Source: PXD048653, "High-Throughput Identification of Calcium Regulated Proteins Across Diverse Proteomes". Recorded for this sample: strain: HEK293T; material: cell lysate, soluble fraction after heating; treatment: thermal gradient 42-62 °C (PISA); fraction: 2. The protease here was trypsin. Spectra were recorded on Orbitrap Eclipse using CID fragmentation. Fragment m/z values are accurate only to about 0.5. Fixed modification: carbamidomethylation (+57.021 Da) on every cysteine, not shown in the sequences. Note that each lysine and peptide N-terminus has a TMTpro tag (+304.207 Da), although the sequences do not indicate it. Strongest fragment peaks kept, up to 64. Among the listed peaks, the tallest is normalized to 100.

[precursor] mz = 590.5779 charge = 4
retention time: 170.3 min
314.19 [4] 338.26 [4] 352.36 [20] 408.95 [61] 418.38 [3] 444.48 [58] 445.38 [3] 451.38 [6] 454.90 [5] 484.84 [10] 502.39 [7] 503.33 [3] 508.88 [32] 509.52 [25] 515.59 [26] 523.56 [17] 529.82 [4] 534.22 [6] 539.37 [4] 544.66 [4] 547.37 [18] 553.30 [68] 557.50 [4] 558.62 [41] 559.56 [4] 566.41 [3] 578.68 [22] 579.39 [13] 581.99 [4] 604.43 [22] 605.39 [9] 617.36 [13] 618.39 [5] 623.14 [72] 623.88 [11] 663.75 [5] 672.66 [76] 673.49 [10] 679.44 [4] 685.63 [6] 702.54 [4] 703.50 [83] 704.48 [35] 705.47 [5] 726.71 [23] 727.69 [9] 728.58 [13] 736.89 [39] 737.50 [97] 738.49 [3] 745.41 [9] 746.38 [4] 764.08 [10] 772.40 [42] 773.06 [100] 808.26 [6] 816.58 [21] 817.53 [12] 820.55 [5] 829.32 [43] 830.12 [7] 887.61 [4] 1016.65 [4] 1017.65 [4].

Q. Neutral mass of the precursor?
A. The expression (m/z − 1.00728) × 4 evaluates to 2358.282 Da.

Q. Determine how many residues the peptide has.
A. 18 residues long.

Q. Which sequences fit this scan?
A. LEGVLAEVAQHYQDTLIR
Assignment confidence: 0.99

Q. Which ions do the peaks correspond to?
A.
ion	m/z
b4++	352.36
b1	418.38
y7++	454.90
y4	502.39
y13+++	515.59
y8++	523.56
b2	547.37
y14+++	553.30
b3	604.43
b3 isotope	605.39
y5	617.36
y5 isotope	618.39
y10++	623.14
y11++	672.66
b4	703.50
b4 isotope	704.48
b11++	726.71
y12++	736.89
y6	745.41
y6 isotope	746.38
y13++	772.40
b5	816.58
b5 isotope	817.53
y14++	829.32
b6	887.61
b7	1016.65

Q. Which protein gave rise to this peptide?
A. Ras GTPase-activating-like protein IQGAP1 (IQGAP1, P46940), residues 568 to 585.

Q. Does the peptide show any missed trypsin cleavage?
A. Zero missed sites.